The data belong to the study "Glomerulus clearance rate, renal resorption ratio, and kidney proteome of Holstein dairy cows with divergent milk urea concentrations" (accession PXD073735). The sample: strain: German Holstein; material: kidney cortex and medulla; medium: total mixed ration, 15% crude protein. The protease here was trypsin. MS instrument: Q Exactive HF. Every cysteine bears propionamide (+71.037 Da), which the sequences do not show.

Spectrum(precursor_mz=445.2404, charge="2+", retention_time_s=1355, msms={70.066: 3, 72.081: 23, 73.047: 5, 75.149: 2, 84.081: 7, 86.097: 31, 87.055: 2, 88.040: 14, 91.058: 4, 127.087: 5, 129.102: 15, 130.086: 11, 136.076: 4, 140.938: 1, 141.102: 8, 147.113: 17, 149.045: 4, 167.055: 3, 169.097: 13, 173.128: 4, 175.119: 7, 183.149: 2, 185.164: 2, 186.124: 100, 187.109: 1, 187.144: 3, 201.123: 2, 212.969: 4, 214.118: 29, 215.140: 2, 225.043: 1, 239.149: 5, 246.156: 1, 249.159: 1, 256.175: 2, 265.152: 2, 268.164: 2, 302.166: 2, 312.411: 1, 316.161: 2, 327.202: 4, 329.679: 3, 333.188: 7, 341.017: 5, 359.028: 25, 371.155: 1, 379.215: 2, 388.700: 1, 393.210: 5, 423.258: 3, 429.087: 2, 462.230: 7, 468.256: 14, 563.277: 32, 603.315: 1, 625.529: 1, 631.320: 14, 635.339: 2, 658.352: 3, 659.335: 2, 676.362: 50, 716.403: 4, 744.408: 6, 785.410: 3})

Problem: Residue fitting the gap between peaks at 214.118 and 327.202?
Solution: The separation is 113.084, consistent with leucine or isoleucine (L/I) at residue mass 113.084.

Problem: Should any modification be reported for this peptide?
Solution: No modification to report.

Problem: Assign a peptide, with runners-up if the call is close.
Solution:
1. NVLTESAR: 99%

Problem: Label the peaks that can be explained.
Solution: Imm-V (72.08); Imm-L/I (86.10); a1 (87.06); y1 (175.12); a2 (186.12); internal LT-CO (187.14); b2 (214.12); internal LT (215.14); y2 (246.16); y3-NH3 (316.16); b3 (327.20); y6-H2O++ (329.68); y3 (333.19); y7-H2O++ (379.22); y4 (462.23); y5 (563.28); y6-H2O (658.35); y6-NH3 (659.34); y6 (676.36)

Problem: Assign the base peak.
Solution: m/z 186.124, ion a2, the first 2 residues (NV), charge 1+, minus CO.

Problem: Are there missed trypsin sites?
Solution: No missed cleavages.

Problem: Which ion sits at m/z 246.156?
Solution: The ion at m/z 246.156 is y2, corresponding to the last 2 residues (AR), charge 1+.

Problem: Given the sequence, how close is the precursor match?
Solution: Using the theoretical m/z of 445.2405, one obtains an error of -0.3 ppm.